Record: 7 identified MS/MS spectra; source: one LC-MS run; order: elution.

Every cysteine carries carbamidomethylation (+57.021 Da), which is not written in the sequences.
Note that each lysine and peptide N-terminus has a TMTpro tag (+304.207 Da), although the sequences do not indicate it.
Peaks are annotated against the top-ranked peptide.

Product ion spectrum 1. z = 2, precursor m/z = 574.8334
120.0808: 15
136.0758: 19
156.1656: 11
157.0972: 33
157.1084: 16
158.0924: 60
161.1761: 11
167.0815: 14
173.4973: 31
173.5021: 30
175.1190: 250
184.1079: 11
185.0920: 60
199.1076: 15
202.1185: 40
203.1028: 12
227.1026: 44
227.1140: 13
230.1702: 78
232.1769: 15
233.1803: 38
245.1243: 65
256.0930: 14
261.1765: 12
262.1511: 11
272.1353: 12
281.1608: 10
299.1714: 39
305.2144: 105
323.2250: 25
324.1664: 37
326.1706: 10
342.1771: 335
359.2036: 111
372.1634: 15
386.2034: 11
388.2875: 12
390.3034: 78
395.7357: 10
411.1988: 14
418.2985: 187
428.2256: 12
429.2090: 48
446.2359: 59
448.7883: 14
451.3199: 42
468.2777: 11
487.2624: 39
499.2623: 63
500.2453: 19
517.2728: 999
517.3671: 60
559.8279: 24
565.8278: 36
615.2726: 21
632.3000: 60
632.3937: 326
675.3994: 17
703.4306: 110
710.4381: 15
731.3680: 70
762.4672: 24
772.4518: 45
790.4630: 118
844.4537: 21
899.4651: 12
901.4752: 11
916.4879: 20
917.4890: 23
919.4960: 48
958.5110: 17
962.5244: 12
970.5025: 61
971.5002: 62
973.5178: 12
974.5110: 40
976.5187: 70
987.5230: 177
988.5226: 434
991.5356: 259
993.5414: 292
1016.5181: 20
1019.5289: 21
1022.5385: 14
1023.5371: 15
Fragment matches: 175.1190 -> y1; 262.1511 -> y2; 359.2036 -> y3; 446.2359 -> y4; 517.2728 -> y5; 632.3000 -> y6; 731.3680 -> y7; 418.2985 -> b1; 517.3671 -> b2; 632.3937 -> b3; 703.4306 -> b4; 790.4630 -> b5; 157.1084 -> y1-H2O; 158.0924 -> y1-NH3; 245.1243 -> y2-NH3; 342.1771 -> y3-NH3; 428.2256 -> y4-H2O; 429.2090 -> y4-NH3; 499.2623 -> y5-H2O; 500.2453 -> y5-NH3; 615.2726 -> y6-NH3; 772.4518 -> b5-H2O; 390.3034 -> a1; 762.4672 -> a5; 565.8278 -> parent-H2O++; 157.0972 -> int(SP-CO); 167.0815 -> int(SP-H2O); 185.0920 -> int(SP); 305.2144 -> intact tag
Best candidate: LVDASPSR
Confidence: high
Source protein: UMP-CMP kinase 2, mitochondrial (Cmpk2, D3ZC63)
Order not fixed by the main ion series: none

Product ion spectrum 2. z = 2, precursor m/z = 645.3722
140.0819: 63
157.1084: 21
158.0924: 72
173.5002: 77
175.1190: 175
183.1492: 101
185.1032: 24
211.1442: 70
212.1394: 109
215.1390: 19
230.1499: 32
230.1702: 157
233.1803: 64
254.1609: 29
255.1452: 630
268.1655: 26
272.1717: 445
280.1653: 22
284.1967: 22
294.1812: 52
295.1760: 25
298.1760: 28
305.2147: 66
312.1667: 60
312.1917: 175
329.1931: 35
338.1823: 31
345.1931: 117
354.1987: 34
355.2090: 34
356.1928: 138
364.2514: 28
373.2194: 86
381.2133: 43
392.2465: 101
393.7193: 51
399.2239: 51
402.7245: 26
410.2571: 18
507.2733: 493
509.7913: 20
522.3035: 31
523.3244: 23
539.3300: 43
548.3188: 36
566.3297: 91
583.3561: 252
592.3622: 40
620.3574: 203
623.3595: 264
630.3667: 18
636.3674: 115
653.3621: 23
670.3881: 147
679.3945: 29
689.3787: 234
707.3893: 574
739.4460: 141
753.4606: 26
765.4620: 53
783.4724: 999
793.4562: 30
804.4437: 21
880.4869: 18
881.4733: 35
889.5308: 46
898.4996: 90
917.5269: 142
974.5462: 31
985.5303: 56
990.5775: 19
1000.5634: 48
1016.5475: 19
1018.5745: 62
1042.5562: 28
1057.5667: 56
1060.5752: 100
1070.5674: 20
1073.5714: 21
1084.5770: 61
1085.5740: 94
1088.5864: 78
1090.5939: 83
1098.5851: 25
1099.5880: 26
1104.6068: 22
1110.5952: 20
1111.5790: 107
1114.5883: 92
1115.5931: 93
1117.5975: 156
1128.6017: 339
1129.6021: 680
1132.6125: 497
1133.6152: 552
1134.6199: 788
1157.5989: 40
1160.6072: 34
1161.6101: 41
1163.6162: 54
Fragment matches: 175.1190 -> y1; 272.1717 -> y2; 373.2194 -> y3; 583.3561 -> y5; 670.3881 -> y6; 783.4724 -> y7; 898.4996 -> y8; 392.2465 -> b1; 507.2733 -> b2; 620.3574 -> b3; 707.3893 -> b4; 804.4437 -> b5; 917.5269 -> b6; 1018.5745 -> b7; 157.1084 -> y1-H2O; 158.0924 -> y1-NH3; 254.1609 -> y2-H2O; 255.1452 -> y2-NH3; 355.2090 -> y3-H2O; 356.1928 -> y3-NH3; 566.3297 -> y5-NH3; 653.3621 -> y6-NH3; 765.4620 -> y7-H2O; 880.4869 -> y8-H2O; 881.4733 -> y8-NH3; 689.3787 -> b4-H2O; 1000.5634 -> b7-H2O; 364.2514 -> a1; 592.3622 -> a3; 679.3945 -> a4; 889.5308 -> a6; 990.5775 -> a7; 636.3674 -> parent-H2O++; 183.1492 -> int(PL-CO); 211.1442 -> int(PL); 215.1390 -> int(LT); 280.1653 -> int(ISP-H2O); 294.1812 -> int(PLT-H2O); 298.1760 -> int(ISP); 312.1917 -> int(PLT); 399.2239 -> int(SPLT); 305.2147 -> intact tag
Best candidate: SDISPLTPR
Confidence: high
Source protein: Microtubule-associated protein 1B (Map1b, P15205)
Order not fixed by the main ion series: none

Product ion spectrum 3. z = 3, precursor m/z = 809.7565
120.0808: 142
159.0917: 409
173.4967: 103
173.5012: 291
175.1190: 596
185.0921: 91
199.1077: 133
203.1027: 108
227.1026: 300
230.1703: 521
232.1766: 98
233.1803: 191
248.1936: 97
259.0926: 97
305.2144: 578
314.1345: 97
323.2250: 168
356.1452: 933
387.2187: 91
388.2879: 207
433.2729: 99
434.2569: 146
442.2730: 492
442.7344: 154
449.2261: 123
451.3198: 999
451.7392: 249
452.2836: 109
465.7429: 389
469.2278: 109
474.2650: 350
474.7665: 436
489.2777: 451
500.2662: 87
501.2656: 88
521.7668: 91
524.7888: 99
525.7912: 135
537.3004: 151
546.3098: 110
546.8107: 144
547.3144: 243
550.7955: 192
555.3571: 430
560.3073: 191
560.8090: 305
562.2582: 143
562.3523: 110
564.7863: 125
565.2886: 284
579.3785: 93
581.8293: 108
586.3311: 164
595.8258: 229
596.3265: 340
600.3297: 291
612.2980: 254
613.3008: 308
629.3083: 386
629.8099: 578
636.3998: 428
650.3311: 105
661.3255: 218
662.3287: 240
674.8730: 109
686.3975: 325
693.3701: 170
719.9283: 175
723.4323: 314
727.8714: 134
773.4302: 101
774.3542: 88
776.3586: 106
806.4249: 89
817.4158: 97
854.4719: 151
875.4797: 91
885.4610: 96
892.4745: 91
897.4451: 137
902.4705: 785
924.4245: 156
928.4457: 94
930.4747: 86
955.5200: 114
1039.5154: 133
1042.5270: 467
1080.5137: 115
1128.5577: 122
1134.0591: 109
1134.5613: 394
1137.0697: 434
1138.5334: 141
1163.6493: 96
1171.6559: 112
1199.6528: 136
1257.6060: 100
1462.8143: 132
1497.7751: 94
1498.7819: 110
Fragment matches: 451.3198 -> y1; 579.3785 -> y2; 636.3998 -> y3; 723.4323 -> y4; 854.4719 -> y5; 955.5200 -> y6; 442.2730 -> b1; 555.3571 -> b2; 686.3975 -> b3; 773.4302 -> b4; 387.2187 -> b4++; 902.4705 -> b5; 451.7392 -> b5++; 500.2662 -> b6++; 1128.5577 -> b7; 564.7863 -> b7++; 1257.6060 -> b8; 629.3083 -> b8++; 562.3523 -> y2-NH3; 442.7344 -> b5-H2O++; 314.1345 -> int(SEP); 356.1452 -> int(EPE); 469.2278 -> int(PEEI); 305.2144 -> intact tag; 565.2886 -> b7++ iso1; 629.8099 -> b8++ iso1
Best candidate: HIMSEPEEITTMSGQK isolated at M+1
Confidence: fairly high
Order not fixed by the main ion series: I9-T10

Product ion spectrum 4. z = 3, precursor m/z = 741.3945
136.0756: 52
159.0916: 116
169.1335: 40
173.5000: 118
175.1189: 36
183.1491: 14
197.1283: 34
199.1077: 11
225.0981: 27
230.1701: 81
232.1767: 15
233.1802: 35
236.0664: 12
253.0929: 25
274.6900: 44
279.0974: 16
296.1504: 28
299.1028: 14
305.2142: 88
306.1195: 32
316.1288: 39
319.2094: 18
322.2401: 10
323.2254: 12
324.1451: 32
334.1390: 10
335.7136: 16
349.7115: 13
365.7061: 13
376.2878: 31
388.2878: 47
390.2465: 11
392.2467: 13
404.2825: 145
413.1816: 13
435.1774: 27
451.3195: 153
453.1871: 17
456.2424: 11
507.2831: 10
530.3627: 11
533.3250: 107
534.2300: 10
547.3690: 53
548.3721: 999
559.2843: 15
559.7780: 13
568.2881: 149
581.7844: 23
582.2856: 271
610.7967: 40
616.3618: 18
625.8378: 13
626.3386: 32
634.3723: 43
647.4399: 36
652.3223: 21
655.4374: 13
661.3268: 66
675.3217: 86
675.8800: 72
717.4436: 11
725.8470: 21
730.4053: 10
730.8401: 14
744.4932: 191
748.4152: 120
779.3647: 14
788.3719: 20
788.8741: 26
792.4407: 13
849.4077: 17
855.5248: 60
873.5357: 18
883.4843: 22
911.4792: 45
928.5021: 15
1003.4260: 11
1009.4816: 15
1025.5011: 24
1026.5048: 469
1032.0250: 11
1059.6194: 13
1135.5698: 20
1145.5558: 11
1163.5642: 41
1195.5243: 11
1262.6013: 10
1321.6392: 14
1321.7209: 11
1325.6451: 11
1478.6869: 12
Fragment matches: 451.3195 -> y1; 548.3721 -> y2; 274.6900 -> y2++; 647.4399 -> y3; 744.4932 -> y4; 873.5357 -> y5; 1059.6194 -> y6; 404.2825 -> b1; 533.3250 -> b2; 634.3723 -> b3; 748.4152 -> b4; 911.4792 -> b5; 1026.5048 -> b6; 1163.5642 -> b7; 582.2856 -> b7++; 675.3217 -> b8++; 1478.6869 -> b9; 788.3719 -> b10++; 530.3627 -> y2-H2O; 855.5248 -> y5-H2O; 616.3618 -> b3-H2O; 730.4053 -> b4-H2O; 1009.4816 -> b6-NH3; 1145.5558 -> b7-H2O; 730.8401 -> b9-H2O++; 779.3647 -> b10-H2O++; 376.2878 -> a1; 883.4843 -> a5; 1135.5698 -> a7; 169.1335 -> int(PV-CO); 197.1283 -> int(PV); 225.0981 -> int(DH-CO); 253.0929 -> int(DH); 279.0974 -> int(YD); 296.1504 -> int(HW-CO); 316.1288 -> int(WE); 324.1451 -> int(HW); 413.1816 -> int(WEP); 435.1774 -> int(HWE-H2O); 453.1871 -> int(HWE); 136.0756 -> imm Y; 159.0916 -> imm W; 305.2142 -> intact tag; 788.8741 -> b10++ iso1
Best candidate: VETNYDHWEPVPK
Confidence: high
Source protein: N-acylethanolamine-hydrolyzing acid amidase (Naaa, Q5KTC7)
Order not fixed by the main ion series: none

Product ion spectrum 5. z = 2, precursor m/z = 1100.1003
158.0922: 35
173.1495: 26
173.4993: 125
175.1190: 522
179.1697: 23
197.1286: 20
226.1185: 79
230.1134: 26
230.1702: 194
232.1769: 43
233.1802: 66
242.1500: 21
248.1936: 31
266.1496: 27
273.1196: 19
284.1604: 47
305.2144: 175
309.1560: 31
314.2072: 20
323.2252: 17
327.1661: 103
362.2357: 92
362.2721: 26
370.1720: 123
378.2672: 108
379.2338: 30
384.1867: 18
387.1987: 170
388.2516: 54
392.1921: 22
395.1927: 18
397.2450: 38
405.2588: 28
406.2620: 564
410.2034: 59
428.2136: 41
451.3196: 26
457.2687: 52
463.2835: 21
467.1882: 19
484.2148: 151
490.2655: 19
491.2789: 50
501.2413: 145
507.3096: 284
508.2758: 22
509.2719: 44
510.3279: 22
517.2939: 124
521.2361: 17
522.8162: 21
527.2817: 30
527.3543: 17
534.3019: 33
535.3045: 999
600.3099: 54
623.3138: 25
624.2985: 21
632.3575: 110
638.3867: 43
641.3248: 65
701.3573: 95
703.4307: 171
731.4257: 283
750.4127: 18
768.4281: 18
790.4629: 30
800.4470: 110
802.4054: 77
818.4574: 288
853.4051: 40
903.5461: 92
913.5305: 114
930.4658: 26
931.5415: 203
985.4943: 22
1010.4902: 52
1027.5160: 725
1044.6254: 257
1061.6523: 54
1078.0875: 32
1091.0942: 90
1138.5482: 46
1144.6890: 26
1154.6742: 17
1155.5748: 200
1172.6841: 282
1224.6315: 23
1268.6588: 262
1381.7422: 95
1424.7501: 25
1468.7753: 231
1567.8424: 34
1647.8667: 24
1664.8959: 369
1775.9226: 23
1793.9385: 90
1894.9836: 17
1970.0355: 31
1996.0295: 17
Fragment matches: 175.1190 -> y1; 387.1987 -> y3; 501.2413 -> y4; 600.3099 -> y5; 701.3573 -> y6; 802.4054 -> y7; 930.4658 -> y8; 1027.5160 -> y9; 1155.5748 -> y10; 1268.6588 -> y11; 1381.7422 -> y12; 1468.7753 -> y13; 1567.8424 -> y14; 1664.8959 -> y15; 1793.9385 -> y16; 406.2620 -> b1; 535.3045 -> b2; 632.3575 -> b3; 731.4257 -> b4; 818.4574 -> b5; 931.5415 -> b6; 1044.6254 -> b7; 1172.6841 -> b8; 158.0922 -> y1-NH3; 273.1196 -> y2-NH3; 370.1720 -> y3-NH3; 484.2148 -> y4-NH3; 1010.4902 -> y9-NH3; 1138.5482 -> y10-NH3; 1647.8667 -> y15-NH3; 1775.9226 -> y16-H2O; 517.2939 -> b2-H2O; 800.4470 -> b5-H2O; 913.5305 -> b6-H2O; 1154.6742 -> b8-H2O; 378.2672 -> a1; 507.3096 -> a2; 703.4307 -> a4; 790.4629 -> a5; 903.5461 -> a6; 1144.6890 -> a8; 1091.0942 -> parent-H2O++; 197.1286 -> int(PV); 226.1185 -> int(QP); 230.1134 -> int(QT); 242.1500 -> int(LQ); 266.1496 -> int(PVS-H2O); 284.1604 -> int(PVS); 309.1560 -> int(PQT-H2O); 314.2072 -> int(SIL); 327.1661 -> int(PQT); 397.2450 -> int(PVSI); 428.2136 -> int(PQTT); 510.3279 -> int(PVSIL); 527.2817 -> int(PQTTV); 638.3867 -> int(PVSILQ); 641.3248 -> int(PQTTVN); 305.2144 -> intact tag
Best candidate: TEPVSILQPQTTVNPDR
Confidence: high
Order not fixed by the main ion series: P15-D16

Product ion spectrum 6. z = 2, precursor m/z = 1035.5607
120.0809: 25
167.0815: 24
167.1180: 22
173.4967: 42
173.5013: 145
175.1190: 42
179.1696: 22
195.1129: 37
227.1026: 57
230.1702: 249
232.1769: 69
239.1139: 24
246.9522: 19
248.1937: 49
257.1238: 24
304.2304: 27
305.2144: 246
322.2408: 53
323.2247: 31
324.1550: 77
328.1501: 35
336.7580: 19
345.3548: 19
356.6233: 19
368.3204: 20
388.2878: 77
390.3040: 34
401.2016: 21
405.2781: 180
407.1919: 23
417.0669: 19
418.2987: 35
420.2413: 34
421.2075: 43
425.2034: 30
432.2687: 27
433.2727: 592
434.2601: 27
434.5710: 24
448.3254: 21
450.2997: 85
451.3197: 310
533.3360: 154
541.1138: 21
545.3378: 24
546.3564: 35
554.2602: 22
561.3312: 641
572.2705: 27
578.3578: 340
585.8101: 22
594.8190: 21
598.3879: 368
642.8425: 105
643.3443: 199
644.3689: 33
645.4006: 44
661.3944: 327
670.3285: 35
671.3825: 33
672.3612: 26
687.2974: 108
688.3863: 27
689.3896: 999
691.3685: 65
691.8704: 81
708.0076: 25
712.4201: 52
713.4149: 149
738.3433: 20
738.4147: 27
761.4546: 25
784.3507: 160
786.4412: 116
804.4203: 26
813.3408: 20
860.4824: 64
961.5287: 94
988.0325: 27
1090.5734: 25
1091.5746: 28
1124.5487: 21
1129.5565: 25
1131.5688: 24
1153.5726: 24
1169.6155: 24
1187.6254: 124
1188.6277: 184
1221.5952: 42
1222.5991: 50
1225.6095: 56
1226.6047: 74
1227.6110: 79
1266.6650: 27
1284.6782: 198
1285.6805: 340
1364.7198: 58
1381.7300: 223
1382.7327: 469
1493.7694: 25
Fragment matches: 451.3197 -> y1; 598.3879 -> y2; 713.4149 -> y3; 860.4824 -> y4; 961.5287 -> y5; 1090.5734 -> y6; 1187.6254 -> y7; 1284.6782 -> y8; 642.8425 -> y8++; 1381.7300 -> y9; 691.3685 -> y9++; 433.2727 -> b1; 561.3312 -> b2; 689.3896 -> b3; 786.4412 -> b4; 1169.6155 -> y7-H2O; 1266.6650 -> y8-H2O; 671.3825 -> b3-H2O; 672.3612 -> b3-NH3; 1091.5746 -> b7-H2O; 405.2781 -> a1; 533.3360 -> a2; 661.3944 -> a3; 167.1180 -> int(PP-CO); 195.1129 -> int(PP); 227.1026 -> int(PE); 257.1238 -> int(QQ); 324.1550 -> int(PPE); 328.1501 -> int(PET); 421.2075 -> int(PPPE); 425.2034 -> int(PPET); 572.2705 -> int(PPETF); 687.2974 -> int(PPETFD); 120.0809 -> imm F; 305.2144 -> intact tag; 691.8704 -> y9++ iso1
Best candidate: QQQPPPETFDFK
Confidence: high
Order not fixed by the main ion series: none

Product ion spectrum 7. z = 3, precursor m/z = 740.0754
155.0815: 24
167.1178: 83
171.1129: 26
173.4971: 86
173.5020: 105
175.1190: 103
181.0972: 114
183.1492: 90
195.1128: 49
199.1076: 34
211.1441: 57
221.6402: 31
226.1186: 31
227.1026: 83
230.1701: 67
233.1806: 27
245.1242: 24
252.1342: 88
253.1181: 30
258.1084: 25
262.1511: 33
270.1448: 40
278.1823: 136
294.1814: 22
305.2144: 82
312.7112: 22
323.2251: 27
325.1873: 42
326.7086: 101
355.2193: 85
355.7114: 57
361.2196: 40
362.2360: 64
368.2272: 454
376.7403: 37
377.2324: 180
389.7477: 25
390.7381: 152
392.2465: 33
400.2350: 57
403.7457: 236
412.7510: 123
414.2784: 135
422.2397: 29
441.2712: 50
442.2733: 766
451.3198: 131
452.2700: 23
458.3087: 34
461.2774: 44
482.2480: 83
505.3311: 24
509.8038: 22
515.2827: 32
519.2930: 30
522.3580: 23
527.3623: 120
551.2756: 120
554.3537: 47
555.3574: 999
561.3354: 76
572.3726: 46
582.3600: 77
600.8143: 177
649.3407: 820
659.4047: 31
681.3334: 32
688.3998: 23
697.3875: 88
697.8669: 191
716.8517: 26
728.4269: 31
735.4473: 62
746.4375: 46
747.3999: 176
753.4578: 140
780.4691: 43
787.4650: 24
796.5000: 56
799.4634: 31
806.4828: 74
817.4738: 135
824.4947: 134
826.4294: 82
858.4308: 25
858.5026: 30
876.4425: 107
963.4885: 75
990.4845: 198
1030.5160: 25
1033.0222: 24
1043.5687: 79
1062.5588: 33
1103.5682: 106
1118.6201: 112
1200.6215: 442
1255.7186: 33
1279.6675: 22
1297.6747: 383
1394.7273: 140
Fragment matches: 451.3198 -> y1; 582.3600 -> y2; 697.3875 -> y3; 826.4294 -> y4; 963.4885 -> y5; 482.2480 -> y5++; 1062.5588 -> y6; 362.2360 -> b1; 572.3726 -> b3; 659.4047 -> b4; 746.4375 -> b5; 817.4738 -> b6; 1043.5687 -> b8; 1255.7186 -> b10; 728.4269 -> b5-H2O; 799.4634 -> b6-H2O; 305.2144 -> intact tag
Best candidate: GPLSSAPEIVHEDMK
Confidence: fairly high
Order not fixed by the main ion series: P2-L3, P7-E8

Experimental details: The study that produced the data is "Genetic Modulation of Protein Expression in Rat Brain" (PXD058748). organism=Rattus norvegicus. Conditions of this sample: material: whole brain. Protein cleavage by trypsin. The fragmentation method was HCD, and the measurements were made on Orbitrap Fusion.